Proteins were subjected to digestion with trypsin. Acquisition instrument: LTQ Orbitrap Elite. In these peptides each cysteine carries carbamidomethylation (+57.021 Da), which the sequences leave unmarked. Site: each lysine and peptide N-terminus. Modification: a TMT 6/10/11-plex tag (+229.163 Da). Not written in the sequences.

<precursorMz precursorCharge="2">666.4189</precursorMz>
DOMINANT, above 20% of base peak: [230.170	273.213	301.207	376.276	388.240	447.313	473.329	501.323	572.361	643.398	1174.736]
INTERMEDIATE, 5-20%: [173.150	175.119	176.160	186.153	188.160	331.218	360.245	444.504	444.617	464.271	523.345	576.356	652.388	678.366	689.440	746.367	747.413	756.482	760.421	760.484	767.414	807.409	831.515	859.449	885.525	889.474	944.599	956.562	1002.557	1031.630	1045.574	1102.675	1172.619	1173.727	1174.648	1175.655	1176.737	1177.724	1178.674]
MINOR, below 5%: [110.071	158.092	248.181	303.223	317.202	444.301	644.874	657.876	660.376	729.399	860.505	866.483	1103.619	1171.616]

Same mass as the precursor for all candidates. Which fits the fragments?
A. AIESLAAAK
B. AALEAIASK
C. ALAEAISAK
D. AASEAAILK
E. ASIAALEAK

Choice E (ASIAALEAK). Matched b and y ions by option: 6 for A, 4 for B, 6 for C, 4 for D and 16 for E.

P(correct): 99%
Fragment ions: [(230.170, "tag ion"), (273.213, "a1"), (301.207, "b1"), (360.245, "a2"), (376.276, "y1"), (388.240, "b2"), (447.313, "y2"), (473.329, "a3"), (501.323, "b3"), (572.361, "b4"), (576.356, "y3"), (643.398, "b5"), (689.440, "y4"), (756.482, "b6"), (760.484, "y5"), (831.515, "y6"), (885.525, "b7"), (944.599, "y7"), (956.562, "b8"), (1031.630, "y8")]